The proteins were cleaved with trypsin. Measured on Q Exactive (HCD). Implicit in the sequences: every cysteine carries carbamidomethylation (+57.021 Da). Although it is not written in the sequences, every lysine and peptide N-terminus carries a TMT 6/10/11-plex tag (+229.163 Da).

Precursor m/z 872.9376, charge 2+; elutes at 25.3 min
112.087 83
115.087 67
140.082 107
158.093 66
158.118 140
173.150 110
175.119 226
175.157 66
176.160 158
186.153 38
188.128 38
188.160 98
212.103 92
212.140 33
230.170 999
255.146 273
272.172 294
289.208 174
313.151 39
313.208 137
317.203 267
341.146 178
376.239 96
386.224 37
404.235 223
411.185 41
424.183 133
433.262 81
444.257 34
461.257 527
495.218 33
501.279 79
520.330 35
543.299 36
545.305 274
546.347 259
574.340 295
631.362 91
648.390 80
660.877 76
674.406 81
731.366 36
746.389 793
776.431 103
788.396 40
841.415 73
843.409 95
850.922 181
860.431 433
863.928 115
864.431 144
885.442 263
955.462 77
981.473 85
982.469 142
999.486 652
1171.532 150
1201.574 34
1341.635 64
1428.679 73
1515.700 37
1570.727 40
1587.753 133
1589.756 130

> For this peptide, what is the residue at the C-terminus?
R (arginine).

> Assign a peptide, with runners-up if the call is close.
SSGIGDNPGGETATPR
Probability: 99%

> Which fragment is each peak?
y1: 175.119
y2: 272.172
y4: 444.257
y5: 545.305
y7: 731.366
y8: 788.396
y9: 885.442
y10: 999.486
y12: 1171.532
y14: 1341.635
y15: 1428.679
b1: 317.203
b2: 404.235
b3: 461.257
b4: 574.340
b5: 631.362
b6: 746.389
b7: 860.431
y1-NH3: 158.093
y2-NH3: 255.146
y10-H2O: 981.473
y10-NH3: 982.469
b2-H2O: 386.224
b7-NH3: 843.409
a1: 289.208
a2: 376.239
a3: 433.262
a4: 546.347
p-H2O^2: 863.928
p-NH3^2: 864.431
internal-NP: 212.103
internal-PGGE: 341.146
imm. R-NH3: 112.087
tag ion: 230.170

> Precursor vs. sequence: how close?
The error is +0.9 ppm, given a calculated m/z of 872.9368.

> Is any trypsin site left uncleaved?
Zero missed sites.